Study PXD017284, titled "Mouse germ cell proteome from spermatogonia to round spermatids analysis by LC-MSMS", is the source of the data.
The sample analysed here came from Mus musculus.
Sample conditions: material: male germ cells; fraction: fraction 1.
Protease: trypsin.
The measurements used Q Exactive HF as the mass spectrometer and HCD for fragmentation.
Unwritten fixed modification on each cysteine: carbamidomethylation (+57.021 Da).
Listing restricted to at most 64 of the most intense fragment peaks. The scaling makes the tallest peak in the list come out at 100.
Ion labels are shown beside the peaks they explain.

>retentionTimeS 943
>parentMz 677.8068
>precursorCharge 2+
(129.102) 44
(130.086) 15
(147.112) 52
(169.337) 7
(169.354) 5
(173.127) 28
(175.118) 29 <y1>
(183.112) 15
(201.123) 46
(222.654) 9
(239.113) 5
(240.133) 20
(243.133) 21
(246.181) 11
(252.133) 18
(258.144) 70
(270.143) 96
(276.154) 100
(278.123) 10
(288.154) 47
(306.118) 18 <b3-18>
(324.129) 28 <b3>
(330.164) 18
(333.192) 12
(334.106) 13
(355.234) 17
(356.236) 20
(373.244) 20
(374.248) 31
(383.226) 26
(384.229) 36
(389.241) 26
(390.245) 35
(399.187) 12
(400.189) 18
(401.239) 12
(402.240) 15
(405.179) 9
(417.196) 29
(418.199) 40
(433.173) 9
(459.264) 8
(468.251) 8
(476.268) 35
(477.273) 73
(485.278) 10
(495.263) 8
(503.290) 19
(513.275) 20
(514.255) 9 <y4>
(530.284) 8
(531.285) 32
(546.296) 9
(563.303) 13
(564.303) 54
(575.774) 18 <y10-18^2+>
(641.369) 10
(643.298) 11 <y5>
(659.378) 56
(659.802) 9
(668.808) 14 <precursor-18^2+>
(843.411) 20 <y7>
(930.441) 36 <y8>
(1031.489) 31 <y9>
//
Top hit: EGHTSSLEMAHR, probability 90%
PTMs: none; Molecular formula: C54H87N19O20S; Intensity explained: 13%; Cleavages seen: 6 of 11; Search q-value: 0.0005; Measured neutral mass: 1353.599 Da